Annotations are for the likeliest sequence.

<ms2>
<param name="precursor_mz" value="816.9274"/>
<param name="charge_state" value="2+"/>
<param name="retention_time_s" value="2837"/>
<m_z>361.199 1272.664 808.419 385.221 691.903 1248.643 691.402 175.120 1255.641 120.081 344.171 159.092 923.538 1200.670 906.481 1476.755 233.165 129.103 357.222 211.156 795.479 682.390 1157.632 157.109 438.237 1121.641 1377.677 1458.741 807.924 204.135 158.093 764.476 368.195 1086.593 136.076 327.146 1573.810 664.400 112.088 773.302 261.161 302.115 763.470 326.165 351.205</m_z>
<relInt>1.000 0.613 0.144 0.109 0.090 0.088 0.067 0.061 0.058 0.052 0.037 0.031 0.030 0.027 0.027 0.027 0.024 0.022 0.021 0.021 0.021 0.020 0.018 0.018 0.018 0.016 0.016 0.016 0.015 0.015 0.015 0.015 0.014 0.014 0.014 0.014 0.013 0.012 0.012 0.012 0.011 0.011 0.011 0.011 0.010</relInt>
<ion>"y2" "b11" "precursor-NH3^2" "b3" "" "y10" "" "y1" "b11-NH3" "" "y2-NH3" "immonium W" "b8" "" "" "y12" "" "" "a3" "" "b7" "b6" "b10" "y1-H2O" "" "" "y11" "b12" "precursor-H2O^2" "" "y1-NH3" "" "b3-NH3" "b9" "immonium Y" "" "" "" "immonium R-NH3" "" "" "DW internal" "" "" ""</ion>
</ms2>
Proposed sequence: RVEPSLLQYADWR
Probability: 99%
Monoisotopic mass: 1631.8420 Da; Error: -1.1 ppm; Explained intensity: 83%; From protein: 1-aminocyclopropane-1-carboxylate synthase-like protein 1 (ACCS, Q96QU6); Organism: Homo sapiens; Measured neutral mass: 1631.840 Da

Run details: Species: Homo sapiens. Which fragmentation method? HCD.